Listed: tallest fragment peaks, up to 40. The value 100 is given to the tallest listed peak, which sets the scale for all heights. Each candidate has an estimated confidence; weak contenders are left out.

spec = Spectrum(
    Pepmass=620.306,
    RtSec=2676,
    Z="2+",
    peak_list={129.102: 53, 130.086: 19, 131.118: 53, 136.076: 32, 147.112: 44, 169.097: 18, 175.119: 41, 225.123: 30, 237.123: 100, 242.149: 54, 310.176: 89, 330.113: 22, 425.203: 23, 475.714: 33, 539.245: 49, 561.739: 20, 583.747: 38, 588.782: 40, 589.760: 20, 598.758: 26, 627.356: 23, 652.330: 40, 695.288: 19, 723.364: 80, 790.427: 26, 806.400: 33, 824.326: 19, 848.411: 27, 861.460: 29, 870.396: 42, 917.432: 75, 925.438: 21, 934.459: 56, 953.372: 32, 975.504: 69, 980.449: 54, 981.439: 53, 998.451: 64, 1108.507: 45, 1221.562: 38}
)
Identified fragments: 129.102 y1-H2O+, 130.086 y1-NH3+, 136.076 Y immonium, 147.112 y1+, 225.123 b2-NH3+, 242.149 b2+, 310.176 y2+, 425.203 y3+, 539.245 y4+, 652.330 y5+, 723.364 y6+, 806.400 y7-CH4SO+, 870.396 y7+, 934.459 y8-CH4SO+, 980.449 y8-H2O+, 981.439 y8-NH3+, 998.451 y8+, 1108.507 y9-H2O+
Proposed peptides:
* LQQM(+15.99)ALNDYK, confident
Monoisotopic mass: 1238.5965 Da; Intensity explained: 52%; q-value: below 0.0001; Stretches of unproven order: L1-Q2

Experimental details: Sample details: organism: Cuerna striata; material: spermatostyles (pooled from several males); extract: SDS-PAGE gel slice, in-gel tryptic digest; fraction: gel slice 2. Enzymatic digestion was performed using trypsin. Instrument used: Orbitrap Fusion Lumos.